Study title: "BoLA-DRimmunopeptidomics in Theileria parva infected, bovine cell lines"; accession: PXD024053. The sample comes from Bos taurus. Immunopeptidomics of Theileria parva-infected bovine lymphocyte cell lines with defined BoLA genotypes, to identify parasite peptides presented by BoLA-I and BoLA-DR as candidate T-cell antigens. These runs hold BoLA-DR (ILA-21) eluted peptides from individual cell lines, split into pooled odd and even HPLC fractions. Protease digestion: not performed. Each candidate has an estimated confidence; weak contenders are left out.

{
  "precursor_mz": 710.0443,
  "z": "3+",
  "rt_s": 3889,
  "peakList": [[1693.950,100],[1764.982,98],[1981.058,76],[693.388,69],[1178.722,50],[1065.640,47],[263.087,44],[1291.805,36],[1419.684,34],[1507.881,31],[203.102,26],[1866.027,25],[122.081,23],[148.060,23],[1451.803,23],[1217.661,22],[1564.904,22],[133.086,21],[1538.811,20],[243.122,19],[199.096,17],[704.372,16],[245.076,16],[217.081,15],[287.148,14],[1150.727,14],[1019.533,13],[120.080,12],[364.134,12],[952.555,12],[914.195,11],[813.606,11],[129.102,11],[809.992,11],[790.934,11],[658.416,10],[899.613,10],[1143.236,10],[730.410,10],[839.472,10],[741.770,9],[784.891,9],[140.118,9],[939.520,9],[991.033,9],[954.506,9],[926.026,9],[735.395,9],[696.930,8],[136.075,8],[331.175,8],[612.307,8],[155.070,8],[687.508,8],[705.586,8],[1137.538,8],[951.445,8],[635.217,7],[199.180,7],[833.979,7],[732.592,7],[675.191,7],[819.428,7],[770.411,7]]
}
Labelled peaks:
y1 +E	148.060
y2 +D	263.087
y3 +T	364.134
b6	612.307
b8 +KV	839.472
b9 +L	952.555
b10 +I	1065.640
b11 +I	1178.722
b12 +I	1291.805
b13(2+) +T	696.930
b14 +D	1507.881
b15 +G	1564.904
b16 +E	1693.950
b17 +A	1764.982
b18 +T	1866.027
b19 +D	1981.058
b19(2+)	991.033
y2-H2O	245.076
a11	1150.727
prec-NH3(3+)	704.372
internal TD	217.081
Rank 1: ARPDATKVLIIITDGEATDE
Confidence: 99%
Elemental formula: C91H154N24O34 | Theoretical neutral mass: 2127.1059 Da | Precursor mass error: +2.4 ppm | Explained intensity: 54% | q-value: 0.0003 | Measured neutral mass: 2127.111 Da